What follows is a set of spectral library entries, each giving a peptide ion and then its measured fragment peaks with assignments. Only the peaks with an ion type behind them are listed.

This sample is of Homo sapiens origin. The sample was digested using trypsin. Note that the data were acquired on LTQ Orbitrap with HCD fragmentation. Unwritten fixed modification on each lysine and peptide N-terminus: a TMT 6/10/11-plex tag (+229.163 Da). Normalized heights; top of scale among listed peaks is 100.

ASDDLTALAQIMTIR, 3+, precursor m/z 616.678
175.119: 28 [y1]
200.103: 16 [internal-AQ]
230.170: 21 [whole tag]
271.177: 7 [y2-NH3]
313.187: 10 [internal-LAQ]
389.251: 11 [y3]
503.267: 21 [b3]
520.292: 23 [y4]
618.294: 100 [b4]
633.376: 23 [y5]
731.378: 27 [b5]
744.409: 7 [y6-NH3]
761.434: 23 [y6]
814.414: 31 [b6-H2O]
832.466: 25 [y7]
885.451: 7 [b7-H2O]
903.462: 25 [b7]
945.557: 11 [y8]
1016.594: 7 [y9]
Confidence: secure